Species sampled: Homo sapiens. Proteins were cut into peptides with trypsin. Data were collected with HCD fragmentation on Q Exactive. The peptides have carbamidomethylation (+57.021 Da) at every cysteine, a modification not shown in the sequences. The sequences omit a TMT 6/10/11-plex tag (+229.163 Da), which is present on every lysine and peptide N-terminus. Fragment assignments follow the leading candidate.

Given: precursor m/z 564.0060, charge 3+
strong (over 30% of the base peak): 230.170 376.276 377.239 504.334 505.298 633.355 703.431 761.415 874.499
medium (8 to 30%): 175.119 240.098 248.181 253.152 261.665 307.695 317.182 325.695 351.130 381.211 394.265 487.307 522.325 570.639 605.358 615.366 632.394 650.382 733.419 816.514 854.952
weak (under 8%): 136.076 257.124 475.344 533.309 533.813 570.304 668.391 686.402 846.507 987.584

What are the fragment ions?
ion	m/z
y1 +K	376.28
y2 +Q	504.33
y3 +Q	632.39
y4 +A	703.43
y5 +L	816.51
b1 +F	377.24
b2 +Q	505.30
b3 +Q	633.36
b4 +Q	761.42
b5 +I	874.50
b6 +L	987.58
y2-NH3	487.31
y3-NH3	615.37
y4-NH3	686.40
a3	605.36
a4	733.42
a5	846.51
int. QQ	257.12
intact tag	230.17

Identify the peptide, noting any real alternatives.
FQQQILAQQK
Confidence: near certain

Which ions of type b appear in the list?
b1, b2, b3, b4, b5 and b6.

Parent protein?
Serine/threonine-protein kinase TAO3 (TAOK3, Q9H2K8), residues 533 to 542.

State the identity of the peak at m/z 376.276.
m/z 376.276 is identified as y1, representing the last residue (K), charge 1+.